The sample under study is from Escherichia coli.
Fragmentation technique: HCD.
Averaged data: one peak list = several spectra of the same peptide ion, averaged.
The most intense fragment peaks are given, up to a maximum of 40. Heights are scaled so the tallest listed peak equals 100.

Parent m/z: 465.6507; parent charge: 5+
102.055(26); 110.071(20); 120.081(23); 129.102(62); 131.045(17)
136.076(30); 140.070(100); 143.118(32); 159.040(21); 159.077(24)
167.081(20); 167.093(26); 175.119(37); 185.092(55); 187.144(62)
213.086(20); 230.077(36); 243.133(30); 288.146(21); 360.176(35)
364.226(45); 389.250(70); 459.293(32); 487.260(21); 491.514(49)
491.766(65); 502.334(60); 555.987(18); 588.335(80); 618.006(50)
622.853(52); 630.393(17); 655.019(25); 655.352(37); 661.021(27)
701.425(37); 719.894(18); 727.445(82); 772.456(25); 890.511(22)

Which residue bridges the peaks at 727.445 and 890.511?
gap=163.066; residue=tyrosine (Y); residue mass=163.063

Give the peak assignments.
727.445 (y6) | 389.250 (y3) | 502.334 (y4) | 622.853 (y10 2+) | 618.006 (y15 3+) | 364.226 (y6 2+) | 175.119 (y1) | 136.076 (Imm-Y) | 661.021 (y16 3+) | 102.055 (a1) | 890.511 (y7) | 213.086 (b2-H2O) | 110.071 (Imm-H) | 719.894 (y11 2+) | 555.987 (y13 3+) | 630.393 (y5)

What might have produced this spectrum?
ETLEDAVKH(cam)PEKYPQLTIR
Chance of being right: 90%

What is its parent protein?
Autonomous glycyl radical cofactor (grcA, P68066), residues 81 to 99.

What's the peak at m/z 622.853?
The peak at m/z 622.853 comes from y10 2+, that is, the last 10 residues (PEKYPQLTIR), charge 2+.